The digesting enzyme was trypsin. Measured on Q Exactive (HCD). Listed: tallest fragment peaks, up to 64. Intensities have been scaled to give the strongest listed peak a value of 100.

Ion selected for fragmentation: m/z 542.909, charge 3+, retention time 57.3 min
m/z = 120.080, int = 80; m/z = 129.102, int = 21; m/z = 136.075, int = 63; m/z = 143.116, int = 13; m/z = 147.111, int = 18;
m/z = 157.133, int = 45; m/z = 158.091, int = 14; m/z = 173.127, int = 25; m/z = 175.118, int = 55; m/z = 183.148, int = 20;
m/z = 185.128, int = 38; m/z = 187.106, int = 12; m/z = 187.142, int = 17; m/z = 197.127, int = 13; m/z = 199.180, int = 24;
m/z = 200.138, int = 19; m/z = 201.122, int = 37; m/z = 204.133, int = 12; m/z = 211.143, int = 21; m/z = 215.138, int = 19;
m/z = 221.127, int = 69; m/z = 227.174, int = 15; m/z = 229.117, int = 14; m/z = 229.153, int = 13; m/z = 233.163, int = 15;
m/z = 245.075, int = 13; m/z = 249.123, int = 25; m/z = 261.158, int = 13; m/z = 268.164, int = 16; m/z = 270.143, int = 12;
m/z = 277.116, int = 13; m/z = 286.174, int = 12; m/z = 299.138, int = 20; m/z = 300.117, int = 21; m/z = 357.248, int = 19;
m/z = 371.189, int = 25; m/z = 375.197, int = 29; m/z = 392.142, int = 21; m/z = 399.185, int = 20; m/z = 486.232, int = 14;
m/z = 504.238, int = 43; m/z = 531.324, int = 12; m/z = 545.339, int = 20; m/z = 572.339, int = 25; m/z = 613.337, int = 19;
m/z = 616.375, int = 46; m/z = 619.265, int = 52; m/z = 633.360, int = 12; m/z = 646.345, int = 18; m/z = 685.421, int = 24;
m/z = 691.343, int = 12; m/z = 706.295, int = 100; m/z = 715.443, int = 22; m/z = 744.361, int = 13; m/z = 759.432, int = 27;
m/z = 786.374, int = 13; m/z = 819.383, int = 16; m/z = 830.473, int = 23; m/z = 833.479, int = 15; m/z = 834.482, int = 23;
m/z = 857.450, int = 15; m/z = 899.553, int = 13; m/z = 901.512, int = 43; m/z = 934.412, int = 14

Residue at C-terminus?
Arginine, symbol R.

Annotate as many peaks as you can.
175.12 [y1] | 375.20 [y3] | 504.24 [y4] | 619.27 [y5] | 706.30 [y6] | 819.38 [y7] | 934.41 [y8] | 158.09 [y1-17] | 486.23 [y4-18] | 300.12 [b3-18] | 399.19 [b4-18] | 392.14 [int FED] | 120.08 [imm. F]

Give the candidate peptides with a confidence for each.
ESTVFEDLSDEAER [very high, 99%]